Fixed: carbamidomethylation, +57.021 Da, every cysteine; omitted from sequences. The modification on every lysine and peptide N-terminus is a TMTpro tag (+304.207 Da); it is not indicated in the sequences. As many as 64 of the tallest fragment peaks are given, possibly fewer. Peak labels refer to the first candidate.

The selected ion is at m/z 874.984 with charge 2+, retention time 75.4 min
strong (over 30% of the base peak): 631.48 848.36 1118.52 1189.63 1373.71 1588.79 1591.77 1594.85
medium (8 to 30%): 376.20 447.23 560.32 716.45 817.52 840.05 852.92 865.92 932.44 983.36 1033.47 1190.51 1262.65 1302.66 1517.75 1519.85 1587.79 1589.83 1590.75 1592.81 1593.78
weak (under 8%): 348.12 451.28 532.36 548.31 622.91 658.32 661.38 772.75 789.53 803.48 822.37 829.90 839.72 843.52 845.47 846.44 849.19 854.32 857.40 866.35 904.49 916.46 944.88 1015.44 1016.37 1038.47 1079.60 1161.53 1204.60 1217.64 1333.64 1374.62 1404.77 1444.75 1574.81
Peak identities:
716.45 y7
845.47 y8 +E
932.44 y9 +S
1118.52 y10 +W
1189.63 y11 +A
1302.66 y12 +L
1373.71 y13 +A
376.20 b1 +A
447.23 b2 +A
560.32 b3 +L
631.48 b4 +A
817.52 b5 +W
904.49 b6 +S
1033.47 b7 +E
1161.53 b8 +Q
1262.65 b9 +T
1333.64 b10 +A
1404.77 b11 +A
1517.75 b12 +L
1574.81 b13 +G
1015.44 b7-H2O
348.12 a1
532.36 a3
789.53 a5
865.92 precursor-H2O^2
846.44 y8+i
1190.51 y11+i
1374.62 y13+i
Candidate sequences:
1) AALAWSEQTAALGR (99%)
Mods: only the fixed ones
Elemental formula: C71[13C]7H126N20[15N]2O23
Monoisotopic mass: 1747.9542 Da
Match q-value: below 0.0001

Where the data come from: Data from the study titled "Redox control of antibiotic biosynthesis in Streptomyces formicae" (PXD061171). The sample material stems from Streptomyces formicae. Sample conditions: material: whole-cell biomass; medium: SFM agar; time: 5 days growth. The digesting enzyme was trypsin. Spectra from Orbitrap Eclipse, fragmentation method CID. Fragment masses are of low resolution, good to about 0.5 m/z.